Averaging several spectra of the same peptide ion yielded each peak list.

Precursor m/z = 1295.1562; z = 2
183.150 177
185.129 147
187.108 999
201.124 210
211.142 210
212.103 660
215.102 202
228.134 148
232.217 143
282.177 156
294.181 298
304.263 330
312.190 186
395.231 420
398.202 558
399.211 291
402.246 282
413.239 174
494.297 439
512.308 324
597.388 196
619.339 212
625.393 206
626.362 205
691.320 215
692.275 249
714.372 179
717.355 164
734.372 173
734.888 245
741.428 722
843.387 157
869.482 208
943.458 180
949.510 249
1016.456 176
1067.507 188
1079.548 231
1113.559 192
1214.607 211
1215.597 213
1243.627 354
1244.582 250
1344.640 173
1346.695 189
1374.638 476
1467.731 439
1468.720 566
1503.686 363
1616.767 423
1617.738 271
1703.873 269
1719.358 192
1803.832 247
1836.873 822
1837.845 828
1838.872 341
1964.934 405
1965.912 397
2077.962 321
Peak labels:
internal GAV	228.13
b3-H2O	294.18
b3	312.19
b4-H2O	395.23
y4	402.25
b4	413.24
b5-H2O	494.30
b5	512.31
a6	597.39
b6	625.39
y6-H2O	626.36
y7	741.43
y8	869.48
y11	1243.63
b12	1346.70
y12	1374.64
y13	1503.69
y14	1616.77
y16	1836.87
y17	1964.93
y17 iso1	1965.91
y18	2077.96
Plausible peptides: {"TPLTVLQGYLEMMNEQPLEGAVR": "99%"}
Modifications: none
Calculated mass: 2588.2978 Da
Share of listed intensity explained: 41%
From protein: Phosphate regulon sensor protein PhoR (phoR, P08400)
Protein positions: 217-239
Residues whose order the peaks leave open: T1-L3, G8-Y9, M13-E15, P17-E19, G20-R23

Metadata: Sample: Escherichia coli. Precursor fragmentation: HCD.